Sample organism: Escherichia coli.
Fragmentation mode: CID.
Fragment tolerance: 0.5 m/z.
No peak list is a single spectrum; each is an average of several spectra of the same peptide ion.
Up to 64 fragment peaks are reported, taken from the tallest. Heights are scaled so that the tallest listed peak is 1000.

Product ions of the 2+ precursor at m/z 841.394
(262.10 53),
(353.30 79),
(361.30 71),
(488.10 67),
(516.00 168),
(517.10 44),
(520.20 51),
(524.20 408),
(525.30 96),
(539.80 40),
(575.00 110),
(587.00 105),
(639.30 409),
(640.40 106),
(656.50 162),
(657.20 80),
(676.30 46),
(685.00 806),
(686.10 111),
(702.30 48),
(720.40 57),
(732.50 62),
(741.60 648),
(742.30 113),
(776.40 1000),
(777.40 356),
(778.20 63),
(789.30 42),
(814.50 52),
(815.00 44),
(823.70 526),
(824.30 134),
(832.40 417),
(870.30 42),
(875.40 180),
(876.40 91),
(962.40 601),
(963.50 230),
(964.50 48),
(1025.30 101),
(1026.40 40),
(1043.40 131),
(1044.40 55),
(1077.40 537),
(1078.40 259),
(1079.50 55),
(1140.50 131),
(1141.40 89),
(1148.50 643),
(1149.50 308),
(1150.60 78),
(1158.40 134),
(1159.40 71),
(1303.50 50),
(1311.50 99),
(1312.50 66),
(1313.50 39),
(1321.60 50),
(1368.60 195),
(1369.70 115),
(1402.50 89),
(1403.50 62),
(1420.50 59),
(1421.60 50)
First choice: EAIGYADSVHDYVSR [very high, 99%]
Modified residues: none | Chemical formula: C73H108N20O26 | Monoisotopic mass: 1680.7744 Da | Backbone bonds with an ion: 12 of 14 | Taxon: Escherichia coli | Order not shown by the fragments: E1-A2, S14-R15
Peaks accounted for:
- y2 +SR, 262.10
- y3 +V, 361.30
- y4 +Y, 524.20
- y5 +D, 639.30
- y6 +H, 776.40
- y7 +V, 875.40
- y8 +S, 962.40
- y9 +D, 1077.40
- y10 +A, 1148.50
- y10(2+), 575.00
- y11 +Y, 1311.50
- y11(2+), 656.50
- y12 +G, 1368.60
- y12(2+), 685.00
- y13(2+) +I, 741.60
- b7, 720.40
- b10 +SVH, 1043.40
- b11 +D, 1158.40
- b12 +Y, 1321.60
- b13 +V, 1420.50
- b7-H2O, 702.30
- b8-H2O, 789.30
- b11-H2O, 1140.50
- b12-H2O, 1303.50
- b13-H2O, 1402.50
- parent-H2O(2+), 832.40
- y4 iso1, 525.30
- y5 iso1, 640.40
- y6 iso1, 777.40
- y7 iso1, 876.40
- y8 iso1, 963.50
- b10 iso1, 1044.40
- y9 iso1, 1078.40
- b11-H2O iso1, 1141.40
- y10 iso1, 1149.50
- b11 iso1, 1159.40
- y11 iso1, 1312.50
- y12 iso1, 1369.70
- b13-H2O iso1, 1403.50
- b13 iso1, 1421.60